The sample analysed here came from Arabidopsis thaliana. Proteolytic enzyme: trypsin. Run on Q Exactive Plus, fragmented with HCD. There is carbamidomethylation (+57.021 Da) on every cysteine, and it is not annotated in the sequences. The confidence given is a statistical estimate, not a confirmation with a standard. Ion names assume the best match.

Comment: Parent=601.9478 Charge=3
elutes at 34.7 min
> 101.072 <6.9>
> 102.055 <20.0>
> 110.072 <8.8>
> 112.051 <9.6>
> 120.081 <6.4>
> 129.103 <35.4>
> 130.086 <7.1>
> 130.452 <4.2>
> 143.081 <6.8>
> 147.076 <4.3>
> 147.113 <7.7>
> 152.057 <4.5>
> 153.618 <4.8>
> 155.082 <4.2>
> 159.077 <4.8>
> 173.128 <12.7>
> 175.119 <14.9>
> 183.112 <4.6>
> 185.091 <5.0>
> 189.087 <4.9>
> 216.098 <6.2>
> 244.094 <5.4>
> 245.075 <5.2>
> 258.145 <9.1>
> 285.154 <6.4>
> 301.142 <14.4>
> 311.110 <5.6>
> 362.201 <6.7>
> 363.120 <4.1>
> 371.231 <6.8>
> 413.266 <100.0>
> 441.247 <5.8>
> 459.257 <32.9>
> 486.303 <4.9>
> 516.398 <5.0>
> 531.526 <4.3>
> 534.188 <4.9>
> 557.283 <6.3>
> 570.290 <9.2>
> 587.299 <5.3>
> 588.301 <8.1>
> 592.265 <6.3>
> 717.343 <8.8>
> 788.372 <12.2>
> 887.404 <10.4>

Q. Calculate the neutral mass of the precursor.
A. With 1.00728 as the proton mass, (m/z − 1.00728) × 3 = 1802.822 Da.

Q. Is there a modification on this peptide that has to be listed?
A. No reportable modification.

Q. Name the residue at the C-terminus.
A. K, lysine.

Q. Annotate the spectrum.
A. 147.113 [y_1] | 362.201 [y_3] | 459.257 [y_4] | 588.301 [y_5] | 717.343 [y_6] | 788.372 [y_7] | 371.231 [b_3] | 557.283 [b_5] | 887.404 [b_8] | 129.103 [y_1-H2O] | 130.086 [y_1-NH3] | 258.145 [y_2-NH3] | 441.247 [y_4-H2O] | 570.290 [y_5-H2O] | 101.072 [immonium Q] | 102.055 [immonium E]

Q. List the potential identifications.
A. {"KLEGEESNEAEEPSQK": "high, 99%"}

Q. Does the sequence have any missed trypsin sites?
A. Missed cleavages: 1; C-terminal to K1.

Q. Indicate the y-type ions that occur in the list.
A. y1, y3, y4, y5, y6 and y7.

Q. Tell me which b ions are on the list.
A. b3, b5 and b8.

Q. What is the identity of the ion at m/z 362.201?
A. Ion: y_3. m/z: 362.201. Corresponds to the last 3 residues (SQK), charge 1+.